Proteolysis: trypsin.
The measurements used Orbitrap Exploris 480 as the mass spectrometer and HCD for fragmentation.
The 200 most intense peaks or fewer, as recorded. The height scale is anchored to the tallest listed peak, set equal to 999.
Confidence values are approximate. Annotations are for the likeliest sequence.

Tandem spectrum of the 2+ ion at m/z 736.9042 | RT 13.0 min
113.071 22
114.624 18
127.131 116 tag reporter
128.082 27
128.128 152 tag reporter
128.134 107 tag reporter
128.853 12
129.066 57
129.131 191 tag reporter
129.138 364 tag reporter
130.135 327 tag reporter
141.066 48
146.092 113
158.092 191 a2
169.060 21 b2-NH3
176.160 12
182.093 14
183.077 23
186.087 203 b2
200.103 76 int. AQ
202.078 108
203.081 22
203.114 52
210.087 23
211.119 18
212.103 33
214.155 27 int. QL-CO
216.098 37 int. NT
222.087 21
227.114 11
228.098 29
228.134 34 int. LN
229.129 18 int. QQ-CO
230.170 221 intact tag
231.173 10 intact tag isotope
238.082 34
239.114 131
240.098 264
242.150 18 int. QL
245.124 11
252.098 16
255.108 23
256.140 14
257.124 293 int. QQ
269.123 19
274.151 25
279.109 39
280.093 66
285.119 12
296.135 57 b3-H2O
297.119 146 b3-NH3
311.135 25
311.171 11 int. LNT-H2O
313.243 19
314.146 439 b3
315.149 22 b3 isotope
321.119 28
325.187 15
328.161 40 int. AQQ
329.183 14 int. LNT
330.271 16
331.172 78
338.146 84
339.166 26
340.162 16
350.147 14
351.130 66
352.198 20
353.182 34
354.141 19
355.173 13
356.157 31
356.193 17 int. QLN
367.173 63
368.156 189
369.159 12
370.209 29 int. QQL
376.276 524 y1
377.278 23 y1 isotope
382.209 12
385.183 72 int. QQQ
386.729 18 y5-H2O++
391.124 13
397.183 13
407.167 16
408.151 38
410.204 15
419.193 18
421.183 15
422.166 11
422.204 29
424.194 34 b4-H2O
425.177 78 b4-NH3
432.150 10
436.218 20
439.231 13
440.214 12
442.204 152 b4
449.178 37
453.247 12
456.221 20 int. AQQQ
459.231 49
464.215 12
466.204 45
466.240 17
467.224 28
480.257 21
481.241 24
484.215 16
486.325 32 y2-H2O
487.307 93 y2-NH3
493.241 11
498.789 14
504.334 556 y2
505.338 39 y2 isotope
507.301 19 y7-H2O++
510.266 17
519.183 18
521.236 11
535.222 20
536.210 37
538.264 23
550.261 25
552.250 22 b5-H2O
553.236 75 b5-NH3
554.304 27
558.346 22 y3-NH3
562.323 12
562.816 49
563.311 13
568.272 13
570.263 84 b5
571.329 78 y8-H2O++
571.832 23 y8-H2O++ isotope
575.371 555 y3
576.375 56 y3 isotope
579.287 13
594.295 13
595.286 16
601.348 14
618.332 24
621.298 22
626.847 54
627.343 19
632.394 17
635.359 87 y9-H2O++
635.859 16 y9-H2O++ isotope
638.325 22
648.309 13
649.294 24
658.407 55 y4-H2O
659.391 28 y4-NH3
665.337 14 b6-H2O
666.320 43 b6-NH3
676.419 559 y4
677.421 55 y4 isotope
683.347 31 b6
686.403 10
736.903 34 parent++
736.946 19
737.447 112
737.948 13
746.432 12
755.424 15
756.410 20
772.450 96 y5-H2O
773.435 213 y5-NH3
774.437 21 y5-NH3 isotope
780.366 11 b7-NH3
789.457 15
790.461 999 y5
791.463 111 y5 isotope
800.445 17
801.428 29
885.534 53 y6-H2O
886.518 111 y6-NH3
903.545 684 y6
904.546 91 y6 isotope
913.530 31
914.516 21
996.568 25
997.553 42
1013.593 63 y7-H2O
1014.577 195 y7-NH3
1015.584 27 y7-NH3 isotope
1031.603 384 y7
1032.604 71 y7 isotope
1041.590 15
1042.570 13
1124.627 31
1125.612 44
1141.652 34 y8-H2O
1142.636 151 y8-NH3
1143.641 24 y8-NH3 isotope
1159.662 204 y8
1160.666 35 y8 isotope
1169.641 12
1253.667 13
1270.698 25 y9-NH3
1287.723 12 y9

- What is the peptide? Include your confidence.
    NAQQQLNTAQK[+229.1629] (99%)

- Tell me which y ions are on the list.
  y1, y2, y3, y4, y5, y6, y7, y8 and y9.

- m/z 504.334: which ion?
  m/z 504.334 is labelled y2, which refers to the last 2 residues (QK), charge 1+.

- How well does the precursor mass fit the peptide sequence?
  -0.5 ppm, based on a calculated m/z of 736.9046.

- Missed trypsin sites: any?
  It has none.